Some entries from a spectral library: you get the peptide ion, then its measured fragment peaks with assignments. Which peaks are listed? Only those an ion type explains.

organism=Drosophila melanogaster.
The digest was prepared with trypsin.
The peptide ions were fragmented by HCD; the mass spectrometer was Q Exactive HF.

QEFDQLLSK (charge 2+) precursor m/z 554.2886
1) 84.045[3433] "imm(E-18)"
2) 84.081[2152] "imm(K-17)"
3) 86.097[8818] "imm(L/I)"
4) 101.071[2673] "a1"
5) 120.081[10000] "imm(F)"
6) 129.102[3047] "y1-18"
7) 130.087[1938] "y1-17"
8) 147.113[3987] "y1"
9) 216.135[1030] "y2-18"
10) 230.114[1722] "a2"
11) 234.146[7271] "y2"
12) 240.098[1307] "b2-18"
13) 241.083[1626] "b2-17"
14) 244.094[970] "int DQ"
15) 258.109[1423] "b2"
16) 263.101[1279] "int FD"
17) 347.229[2603] "y3"
18) 357.179[998] "int DQL"
19) 391.160[1622] "int FDQ"
20) 460.313[2211] "y4"
21) 502.196[1754] "b4-18"
22) 503.174[1163] "b4-17"
23) 520.210[673] "b4"
24) 545.285[4202] "precursor-18^2+"
25) 571.346[1593] "y5-17"
26) 588.372[2031] "y5"
27) 630.253[3423] "b5-18"
28) 631.241[866] "b5-17"
29) 686.368[909] "y6-17"
30) 703.399[4500] "y6"
31) 743.342[2854] "b6-18"
32) 850.464[4866] "y7"
Probability: 0.99